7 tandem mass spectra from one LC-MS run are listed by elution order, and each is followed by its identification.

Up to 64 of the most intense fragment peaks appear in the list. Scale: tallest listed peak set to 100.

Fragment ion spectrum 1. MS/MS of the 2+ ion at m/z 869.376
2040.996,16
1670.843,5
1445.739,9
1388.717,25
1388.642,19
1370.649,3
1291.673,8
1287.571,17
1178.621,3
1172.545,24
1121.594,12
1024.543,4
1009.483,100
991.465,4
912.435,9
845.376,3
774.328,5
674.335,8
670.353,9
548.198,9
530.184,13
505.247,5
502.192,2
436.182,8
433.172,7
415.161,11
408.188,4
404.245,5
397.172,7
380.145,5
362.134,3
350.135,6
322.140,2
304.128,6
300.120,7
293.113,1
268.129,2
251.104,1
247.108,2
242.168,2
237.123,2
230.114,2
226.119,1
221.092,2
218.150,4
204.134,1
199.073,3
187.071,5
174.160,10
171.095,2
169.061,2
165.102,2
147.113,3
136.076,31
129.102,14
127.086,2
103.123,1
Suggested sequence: EGYTDYPSYEESVAK - 0.99
Calculated monoisotopic mass: 1736.7417 Da | Explained intensity: 54% | Observed mass: 1736.737 Da
Ions assigned: y1 at 147.113, y2 at 218.150, y4 at 404.245, y8 at 912.435, y9 at 1009.483, y9(2+) at 505.247, y10 at 1172.545, y11 at 1287.571, b2 at 187.071, b3 at 350.135, y1-18 at 129.102, y9-18 at 991.465, b2-18 at 169.061, b4-18 at 433.172, b5-18 at 548.198, a3 at 322.140, int. GY at 221.092, int. SY at 251.104, int. YE at 293.113, int. YTD-18 at 362.134, int. YTD at 380.145, immonium Y at 136.076

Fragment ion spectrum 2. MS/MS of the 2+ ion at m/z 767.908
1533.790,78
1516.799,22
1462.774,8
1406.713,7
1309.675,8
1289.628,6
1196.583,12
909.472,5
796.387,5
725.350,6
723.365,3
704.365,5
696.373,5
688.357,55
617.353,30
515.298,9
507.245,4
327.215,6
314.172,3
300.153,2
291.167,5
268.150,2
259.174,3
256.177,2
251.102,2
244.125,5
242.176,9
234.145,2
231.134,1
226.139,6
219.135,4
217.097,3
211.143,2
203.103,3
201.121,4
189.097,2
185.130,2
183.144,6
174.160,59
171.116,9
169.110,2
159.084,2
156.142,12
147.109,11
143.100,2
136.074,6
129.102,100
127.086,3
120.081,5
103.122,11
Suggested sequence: KPLGTELAFASEGSK - 0.90
Calculated monoisotopic mass: 1533.8039 Da | Explained intensity: 28% | Observed mass: 1533.801 Da
Ions assigned: y2 at 234.145, y3 at 291.167, y5 at 507.245, y7 at 725.350, y8 at 796.387, y9 at 909.472, y12 at 1196.583, y13 at 1309.675, y14 at 1406.713, y1-18 at 129.102, immonium F at 120.081

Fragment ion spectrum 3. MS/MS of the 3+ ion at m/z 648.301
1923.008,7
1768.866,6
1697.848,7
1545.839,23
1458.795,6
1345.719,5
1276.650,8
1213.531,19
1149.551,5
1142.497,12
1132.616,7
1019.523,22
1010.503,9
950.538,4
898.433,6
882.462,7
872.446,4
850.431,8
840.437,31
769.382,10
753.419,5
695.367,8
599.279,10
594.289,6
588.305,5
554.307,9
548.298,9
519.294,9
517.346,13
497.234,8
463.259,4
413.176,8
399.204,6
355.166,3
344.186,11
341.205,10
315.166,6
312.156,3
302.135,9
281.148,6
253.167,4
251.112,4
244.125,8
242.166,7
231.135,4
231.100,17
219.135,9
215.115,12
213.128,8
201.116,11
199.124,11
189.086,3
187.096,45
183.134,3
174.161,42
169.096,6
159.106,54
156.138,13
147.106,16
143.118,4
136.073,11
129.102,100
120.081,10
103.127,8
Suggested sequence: SVDVESIADEEAVAEHDK - 0.90
Calculated monoisotopic mass: 1941.8803 Da | Explained intensity: 24% | Observed mass: 1941.881 Da
Ions assigned: y3 at 399.204, y5 at 599.279, y7 at 769.382, y8 at 898.433, y10 at 1142.497, y11 at 1213.531, b3 at 302.135, y1-18 at 129.102, y2-18 at 244.125, b2-18 at 169.096

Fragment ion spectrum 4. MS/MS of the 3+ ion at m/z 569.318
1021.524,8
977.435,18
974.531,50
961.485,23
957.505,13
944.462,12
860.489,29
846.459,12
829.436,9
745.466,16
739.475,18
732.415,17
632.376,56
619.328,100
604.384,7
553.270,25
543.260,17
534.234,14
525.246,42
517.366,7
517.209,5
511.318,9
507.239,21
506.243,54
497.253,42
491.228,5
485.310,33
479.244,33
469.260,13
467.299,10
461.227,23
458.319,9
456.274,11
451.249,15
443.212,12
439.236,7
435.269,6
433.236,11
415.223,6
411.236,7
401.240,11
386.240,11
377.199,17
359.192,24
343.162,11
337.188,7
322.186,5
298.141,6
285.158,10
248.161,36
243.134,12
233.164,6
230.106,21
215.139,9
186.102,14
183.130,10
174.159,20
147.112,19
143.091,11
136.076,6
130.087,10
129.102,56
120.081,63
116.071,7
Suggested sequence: KGTVVFLDNILEETK - 0.99
Calculated monoisotopic mass: 1704.9298 Da | Explained intensity: 59% | Observed mass: 1704.932 Da
Ions assigned: y1 at 147.112, y2 at 248.161, y3 at 377.199, y4 at 506.243, y5 at 619.328, y6 at 732.415, y7 at 846.459, y8 at 961.485, b4 at 386.240, b5 at 485.310, b6 at 632.376, b7 at 745.466, b8 at 860.489, b9 at 974.531, y1-18 at 129.102, y1-17 at 130.087, y2-17(2+) at 116.071, y3-18 at 359.192, y7-17 at 829.436, y7-17(2+) at 415.223, y8-17 at 944.462, b5-18 at 467.299, b9-17 at 957.505, a6 at 604.384, int. LE-28 at 215.139, int. LE at 243.134, int. LDN at 343.162, immonium F at 120.081

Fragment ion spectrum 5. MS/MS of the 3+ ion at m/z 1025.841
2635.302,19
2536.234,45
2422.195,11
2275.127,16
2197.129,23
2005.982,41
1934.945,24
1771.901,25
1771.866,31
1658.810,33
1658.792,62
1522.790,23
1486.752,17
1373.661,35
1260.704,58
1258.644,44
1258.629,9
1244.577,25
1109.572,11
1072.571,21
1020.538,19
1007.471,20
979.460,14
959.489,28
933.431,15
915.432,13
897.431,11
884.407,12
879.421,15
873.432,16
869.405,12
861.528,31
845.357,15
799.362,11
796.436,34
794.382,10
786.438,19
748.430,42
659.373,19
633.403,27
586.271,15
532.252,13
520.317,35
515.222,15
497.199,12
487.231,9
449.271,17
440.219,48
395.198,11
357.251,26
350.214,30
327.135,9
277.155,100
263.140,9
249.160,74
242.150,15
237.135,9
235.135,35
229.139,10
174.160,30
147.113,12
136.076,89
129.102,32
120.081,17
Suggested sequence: LYYVGGFGNVAYIGDIDGELYHSSQPLK - 0.99
Calculated monoisotopic mass: 3074.5026 Da | Explained intensity: 45% | Observed mass: 3074.501 Da
Ions assigned: y1 at 147.113, y3 at 357.251, y6 at 659.373, y7 at 796.436, y8 at 959.489, y9 at 1072.571, y11 at 1258.644, y12 at 1373.661, y13 at 1486.752, y15 at 1658.810, y16 at 1771.901, y17 at 1934.945, y18 at 2005.982, b2 at 277.155, b3 at 440.219, y1-18 at 129.102, a2 at 249.160, int. YV at 263.140, int. YY at 327.135, immonium F at 120.081, immonium Y at 136.076

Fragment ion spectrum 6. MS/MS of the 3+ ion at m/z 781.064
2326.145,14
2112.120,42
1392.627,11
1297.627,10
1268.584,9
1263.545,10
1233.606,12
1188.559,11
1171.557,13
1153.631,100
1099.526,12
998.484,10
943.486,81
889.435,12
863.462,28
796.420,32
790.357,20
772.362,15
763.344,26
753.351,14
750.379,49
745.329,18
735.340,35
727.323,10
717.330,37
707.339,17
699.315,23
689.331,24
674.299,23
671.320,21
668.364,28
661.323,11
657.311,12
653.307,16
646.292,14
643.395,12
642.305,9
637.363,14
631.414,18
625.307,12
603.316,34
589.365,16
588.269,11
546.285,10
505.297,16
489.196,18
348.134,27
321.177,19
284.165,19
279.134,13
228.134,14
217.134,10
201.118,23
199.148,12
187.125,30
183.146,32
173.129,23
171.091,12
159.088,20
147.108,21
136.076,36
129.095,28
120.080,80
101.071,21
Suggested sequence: LTSPFEDVQGNPLFQYALSSK - 0.90
Calculated monoisotopic mass: 2340.1638 Da | Explained intensity: 38% | Observed mass: 2340.170 Da
Ions assigned: y3 at 321.177, y5 at 505.297, y6 at 668.364, y7 at 796.420, y8 at 943.486, y10 at 1153.631, b5 at 546.285, b7 at 790.357, b8 at 889.435, b11 at 1188.559, b3-18 at 284.165, b6-18 at 657.311, b7-18 at 772.362, b12-17 at 1268.584, int. PFED at 489.196, int. PFEDV at 588.269, immonium Q at 101.071, immonium F at 120.080, immonium Y at 136.076

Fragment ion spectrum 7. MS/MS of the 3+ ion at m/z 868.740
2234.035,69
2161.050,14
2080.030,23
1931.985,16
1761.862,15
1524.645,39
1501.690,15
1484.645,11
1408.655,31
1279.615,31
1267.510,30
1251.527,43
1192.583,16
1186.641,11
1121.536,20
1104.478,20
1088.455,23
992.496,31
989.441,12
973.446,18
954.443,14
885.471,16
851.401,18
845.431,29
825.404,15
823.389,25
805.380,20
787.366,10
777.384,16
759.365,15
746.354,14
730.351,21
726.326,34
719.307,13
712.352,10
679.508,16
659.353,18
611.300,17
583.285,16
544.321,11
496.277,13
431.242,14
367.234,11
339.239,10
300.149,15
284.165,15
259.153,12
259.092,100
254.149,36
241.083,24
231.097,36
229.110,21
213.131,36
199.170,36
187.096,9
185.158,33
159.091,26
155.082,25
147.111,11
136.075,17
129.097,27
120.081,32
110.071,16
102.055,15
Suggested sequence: EEIPGVIEDDVESAEFWDLFHK - 0.99
Calculated monoisotopic mass: 2603.2068 Da | Explained intensity: 38% | Observed mass: 2603.198 Da
Ions assigned: y1 at 147.111, y3 at 431.242, y4 at 544.321, y5 at 659.353, y6 at 845.431, y7 at 992.496, y8 at 1121.536, y9 at 1192.583, y10 at 1279.615, y11 at 1408.655, b2 at 259.092, b2-18 at 241.083, a1 at 102.055, a2 at 231.097, int. PGV at 254.149, int. IPGV at 367.234, int. PGVIE at 496.277, int. PGVIED at 611.300, immonium H at 110.071, immonium F at 120.081, immonium W at 159.091

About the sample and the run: Protease: trypsin.